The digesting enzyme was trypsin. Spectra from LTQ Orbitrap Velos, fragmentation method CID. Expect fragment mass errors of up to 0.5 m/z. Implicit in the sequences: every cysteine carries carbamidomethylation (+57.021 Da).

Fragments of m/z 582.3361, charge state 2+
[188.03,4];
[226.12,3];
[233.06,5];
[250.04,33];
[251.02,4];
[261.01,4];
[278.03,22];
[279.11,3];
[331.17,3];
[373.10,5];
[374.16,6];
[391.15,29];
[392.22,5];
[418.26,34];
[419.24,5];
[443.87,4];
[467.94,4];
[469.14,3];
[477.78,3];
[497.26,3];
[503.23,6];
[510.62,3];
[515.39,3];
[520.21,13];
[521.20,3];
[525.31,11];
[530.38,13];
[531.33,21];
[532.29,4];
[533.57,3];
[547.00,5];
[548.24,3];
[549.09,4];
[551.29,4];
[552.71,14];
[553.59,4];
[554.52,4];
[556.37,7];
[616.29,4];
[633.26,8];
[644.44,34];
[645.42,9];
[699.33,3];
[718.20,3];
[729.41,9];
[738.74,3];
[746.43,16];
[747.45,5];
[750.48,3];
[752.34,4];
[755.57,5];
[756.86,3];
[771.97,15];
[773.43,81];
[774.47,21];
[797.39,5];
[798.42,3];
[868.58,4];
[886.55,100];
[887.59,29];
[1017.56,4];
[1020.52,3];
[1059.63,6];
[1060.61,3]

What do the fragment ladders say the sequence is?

In neutral form, the 2+ precursor at m/z 582.3361 has a mass of 1162.658 Da.

y-ion series, C-terminus onward, starting at 19.018 (water plus a proton):
y? 331.17: +312.15 = a mass that would fit R + R
y? 418.26: +87.09 = S
y? 531.33: +113.07 = L/I
y? 644.44: +113.11 = L/I
y? 773.43: +128.99 = E
y? 886.55: +113.12 = L/I
Beyond the last y ion, up to the whole peptide (MH+): 277.11 = a gap that may be N + Y (this step gives no order)

Beginning at a proton (1.007), read the b ions from the N-terminus:
b2 278.03: +277.02 = a gap that may be N + Y (this step gives no order)
b3 391.15: +113.12 = L/I
b4 520.21: +129.06 = E
b5 633.26: +113.05 = L/I
b6 746.43: +113.17 = L/I
b? 1017.56: +271.13 = a gap that may be D + R (this step gives no order)
MH+ - H2O - last b ion: 128.09 = K/Q

Given the precursor mass, the b ion at 1017.56 and the y ion at 331.17 break bonds that are 184.06 apart: a gap that may be A + L/I, or P + S (this step gives no order)

These singly charged ions give only part of the sequence: <gap 277.02>LELLS<gap 184.06>(K/Q). Leu and Ile weigh the same, so both are written L.

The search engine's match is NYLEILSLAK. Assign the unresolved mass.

- NY: calculated 277.106, observed 277.02
- LA: calculated 184.121, observed 184.06
Peptide mass: 1162.660 Da (calculated).

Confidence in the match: very high
Matched peaks: 331.17 y(3)+, 418.26 y(4)+, 531.33 y(5)+, 644.44 y(6)+, 773.43 y(7)+, 886.55 y(8)+, 525.31 y(9)++, 278.03 b(2)+, 391.15 b(3)+, 520.21 b(4)+, 633.26 b(5)+, 746.43 b(6)+, 1017.56 b(9)+, 868.58 y(8)-H2O+, 261.01 b(2)-NH3+, 373.10 b(3)-H2O+, 374.16 b(3)-NH3+, 503.23 b(4)-NH3+, 616.29 b(5)-NH3+, 729.41 b(6)-NH3+, 250.04 a(2)+, 392.22 b(3)+ isotope, 419.24 y(4)+ isotope, 521.20 b(4)+ isotope, 532.29 y(5)+ isotope, 645.42 y(6)+ isotope, 747.45 b(6)+ isotope, 774.47 y(7)+ isotope, 887.59 y(8)+ isotope